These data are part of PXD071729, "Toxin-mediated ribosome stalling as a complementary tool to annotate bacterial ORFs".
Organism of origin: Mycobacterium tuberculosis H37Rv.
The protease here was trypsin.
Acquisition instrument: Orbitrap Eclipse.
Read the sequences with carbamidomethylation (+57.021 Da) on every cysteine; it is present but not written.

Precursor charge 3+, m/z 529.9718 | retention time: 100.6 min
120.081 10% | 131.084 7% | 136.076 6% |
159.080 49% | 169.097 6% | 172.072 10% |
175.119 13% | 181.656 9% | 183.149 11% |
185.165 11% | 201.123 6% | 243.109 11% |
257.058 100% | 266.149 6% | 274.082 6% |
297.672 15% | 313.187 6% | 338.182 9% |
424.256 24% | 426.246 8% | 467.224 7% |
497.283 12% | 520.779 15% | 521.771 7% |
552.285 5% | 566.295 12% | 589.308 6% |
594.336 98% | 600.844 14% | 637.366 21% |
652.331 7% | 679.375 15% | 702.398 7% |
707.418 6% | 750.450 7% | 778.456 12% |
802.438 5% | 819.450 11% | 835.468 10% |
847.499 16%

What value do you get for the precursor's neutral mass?
With 1.00728 as the proton mass, (m/z − 1.00728) × 3 = 1586.894 Da.

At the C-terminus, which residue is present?
The residue is arginine (R).

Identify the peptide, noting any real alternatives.
GNALAAALQALPAGPPR
Reliability: high
Next best: none found

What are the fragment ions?
b2 (172.07), y1 (175.12), b3 (243.11), y6 2+ (297.67), int. ALQ (313.19), b4-H2O (338.18), y4 (426.25), y5 (497.28), y6 (594.34), y7 (707.42), y8 (778.46)
Likely co-fragmented peptide: SADLPPAVGVLVEYR/3 at m/z 529.29, with y3 (467.22), y4 (566.30), b7 (652.33), y5 (679.38), y7 (835.47)